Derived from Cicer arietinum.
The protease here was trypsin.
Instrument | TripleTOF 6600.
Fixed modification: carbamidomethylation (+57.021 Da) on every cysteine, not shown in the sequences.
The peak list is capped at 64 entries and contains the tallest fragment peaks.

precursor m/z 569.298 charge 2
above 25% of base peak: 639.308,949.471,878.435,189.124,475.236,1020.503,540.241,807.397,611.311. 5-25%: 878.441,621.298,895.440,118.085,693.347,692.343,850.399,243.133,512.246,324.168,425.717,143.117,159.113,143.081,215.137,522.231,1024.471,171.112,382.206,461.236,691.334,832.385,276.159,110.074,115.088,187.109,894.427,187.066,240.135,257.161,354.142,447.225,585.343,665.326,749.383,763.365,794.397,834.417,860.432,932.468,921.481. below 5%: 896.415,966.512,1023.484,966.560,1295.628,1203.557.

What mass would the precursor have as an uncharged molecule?
Multiplying (m/z − 1.00728) by 2 gives a neutral mass of 1136.581 Da.

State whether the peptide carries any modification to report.
No, none.

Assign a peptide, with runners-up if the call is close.
SVESHVPAAAAV
Estimated probability: 0.99
Also possible: nothing close

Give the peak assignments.
115.088 -> internal-AA-CO, 118.085 -> y1, 143.081 -> internal-AA, 159.113 -> a2, 171.112 -> y2-H2O, 187.109 -> b2, 189.124 -> y2, 240.135 -> internal-PAA, 324.168 -> internal-SHV, 354.142 -> internal-ESH, 382.206 -> internal-PAAAA, 475.236 -> b10²⁺, 512.246 -> a5, 522.231 -> b5-H2O, 540.241 -> b5, 611.311 -> a6, 621.298 -> b6-H2O, 639.308 -> b6, 807.397 -> b8, 860.432 -> b9-H2O, 878.435 -> b9, 921.481 -> a10, 949.471 -> b10, 1020.503 -> b11

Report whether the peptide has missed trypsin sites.
Count: 0.